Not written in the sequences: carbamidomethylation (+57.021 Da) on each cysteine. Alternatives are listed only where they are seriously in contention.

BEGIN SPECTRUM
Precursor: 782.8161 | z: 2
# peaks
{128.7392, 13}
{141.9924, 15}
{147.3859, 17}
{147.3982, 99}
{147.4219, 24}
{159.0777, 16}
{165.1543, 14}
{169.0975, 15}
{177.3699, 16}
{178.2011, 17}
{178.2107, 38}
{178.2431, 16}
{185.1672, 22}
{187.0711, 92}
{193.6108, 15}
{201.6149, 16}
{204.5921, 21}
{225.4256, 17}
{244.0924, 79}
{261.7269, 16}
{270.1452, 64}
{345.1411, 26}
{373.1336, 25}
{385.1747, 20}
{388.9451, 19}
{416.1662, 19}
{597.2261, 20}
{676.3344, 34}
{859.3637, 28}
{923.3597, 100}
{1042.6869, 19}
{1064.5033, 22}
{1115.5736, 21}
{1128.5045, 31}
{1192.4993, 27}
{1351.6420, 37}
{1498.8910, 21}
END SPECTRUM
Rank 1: DAGEPATPAQM[Oxidation]AGGM[Oxidation]E
Estimated probability: 90%
PTMs: oxidation on M11 and oxidation on M15; Calculated mass: 1563.6181 Da; Precursor error: -0.3 ppm; Explained intensity: 44%; Bond coverage: 4 of 15; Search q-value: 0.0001; Taxon: Trichoplusia ni; Neutral mass: 1563.618 Da
Matched peaks: y9 = 923.36, y12 = 1192.50, b2 = 187.07, b3 = 244.09, b4 = 373.13, y9-CH4SO = 859.36, y12-CH4SO = 1128.50, a2 = 159.08, a4 = 345.14, internal PAT = 270.15

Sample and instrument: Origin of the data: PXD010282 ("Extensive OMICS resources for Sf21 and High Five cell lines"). Species listed for the study: Spodoptera frugiperda and Trichoplusia ni. The sample: strain: High Five; material: cells; extract: tryptic peptides, high pH reversed-phase prefractionated; method: MaxQuant Andromeda peak list, HCD FTMS. Digested with trypsin. The peak lists were processed by MaxQuant, which moves fragments of known charge to their 1+ m/z.